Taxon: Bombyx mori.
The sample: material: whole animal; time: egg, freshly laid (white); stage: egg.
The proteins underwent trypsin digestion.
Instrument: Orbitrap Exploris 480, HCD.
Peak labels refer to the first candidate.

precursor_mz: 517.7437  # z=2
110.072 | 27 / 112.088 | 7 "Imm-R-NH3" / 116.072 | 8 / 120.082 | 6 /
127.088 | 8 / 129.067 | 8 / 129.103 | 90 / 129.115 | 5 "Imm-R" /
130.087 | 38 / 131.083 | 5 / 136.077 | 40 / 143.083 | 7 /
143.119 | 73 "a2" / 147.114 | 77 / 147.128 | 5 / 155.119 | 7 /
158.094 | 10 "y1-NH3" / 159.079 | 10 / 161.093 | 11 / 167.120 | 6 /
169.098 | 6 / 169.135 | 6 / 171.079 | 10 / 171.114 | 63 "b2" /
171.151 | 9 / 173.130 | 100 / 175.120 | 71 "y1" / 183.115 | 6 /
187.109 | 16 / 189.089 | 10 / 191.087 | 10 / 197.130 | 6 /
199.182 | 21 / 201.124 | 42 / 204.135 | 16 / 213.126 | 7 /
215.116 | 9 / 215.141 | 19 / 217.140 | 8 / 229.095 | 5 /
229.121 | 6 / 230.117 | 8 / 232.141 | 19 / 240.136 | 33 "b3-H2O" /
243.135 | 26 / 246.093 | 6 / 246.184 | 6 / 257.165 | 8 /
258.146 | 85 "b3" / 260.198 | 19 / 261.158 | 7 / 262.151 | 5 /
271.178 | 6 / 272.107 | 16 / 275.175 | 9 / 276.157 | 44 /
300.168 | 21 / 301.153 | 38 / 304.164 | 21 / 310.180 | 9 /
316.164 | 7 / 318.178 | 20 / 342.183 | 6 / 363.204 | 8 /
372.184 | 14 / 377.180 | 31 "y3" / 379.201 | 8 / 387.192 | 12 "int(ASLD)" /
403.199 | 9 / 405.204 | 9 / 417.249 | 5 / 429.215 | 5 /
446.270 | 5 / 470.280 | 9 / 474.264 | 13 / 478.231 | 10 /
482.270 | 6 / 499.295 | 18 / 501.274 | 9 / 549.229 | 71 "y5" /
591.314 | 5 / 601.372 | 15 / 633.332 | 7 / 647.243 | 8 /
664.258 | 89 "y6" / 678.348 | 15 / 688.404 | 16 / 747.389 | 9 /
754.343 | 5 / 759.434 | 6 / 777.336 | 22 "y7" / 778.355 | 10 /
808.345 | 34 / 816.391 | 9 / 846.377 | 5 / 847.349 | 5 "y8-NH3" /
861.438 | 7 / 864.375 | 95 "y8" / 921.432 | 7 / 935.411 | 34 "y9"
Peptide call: VASLDGDSDR (99%)
PTMs: none | Calculated monoisotopic mass: 1033.4676 Da | Matched intensity: 36% | From protein: Phosphoacetylglucosamine mutase (pgm, A0A1C9CW41)